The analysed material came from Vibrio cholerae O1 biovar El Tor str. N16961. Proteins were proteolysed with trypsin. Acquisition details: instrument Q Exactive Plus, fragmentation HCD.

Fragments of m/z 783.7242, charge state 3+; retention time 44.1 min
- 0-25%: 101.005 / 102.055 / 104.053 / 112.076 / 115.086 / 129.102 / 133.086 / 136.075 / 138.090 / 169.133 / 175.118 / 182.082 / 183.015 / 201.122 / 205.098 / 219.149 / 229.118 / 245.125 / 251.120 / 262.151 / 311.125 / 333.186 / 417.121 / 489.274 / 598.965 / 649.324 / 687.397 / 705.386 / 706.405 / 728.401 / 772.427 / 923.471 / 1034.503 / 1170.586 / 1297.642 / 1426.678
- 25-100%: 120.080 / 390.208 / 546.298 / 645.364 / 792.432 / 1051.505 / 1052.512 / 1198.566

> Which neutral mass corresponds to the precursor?
(m/z − 1.00728) × 3 = 2348.151 Da.

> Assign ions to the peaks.
102.055 -> imm. E, 104.053 -> imm. M, 120.080 -> imm. F, 169.133 -> a2, 175.118 -> y1, 201.122 -> int. IS, 229.118 -> int. VE, 245.125 -> y2-NH3, 262.151 -> y2, 333.186 -> y3, 390.208 -> y4, 489.274 -> y5, 546.298 -> y6, 645.364 -> y7, 705.386 -> b6, 792.432 -> b7, 923.471 -> y9, 1034.503 -> y10-H2O, 1051.505 -> b10, 1052.512 -> y10, 1198.566 -> b11, 1297.642 -> b12, 1426.678 -> b13

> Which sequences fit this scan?
VPFFTISGSDFVEMFVGVGASR (confidence 0.99)

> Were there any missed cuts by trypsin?
The peptide contains none.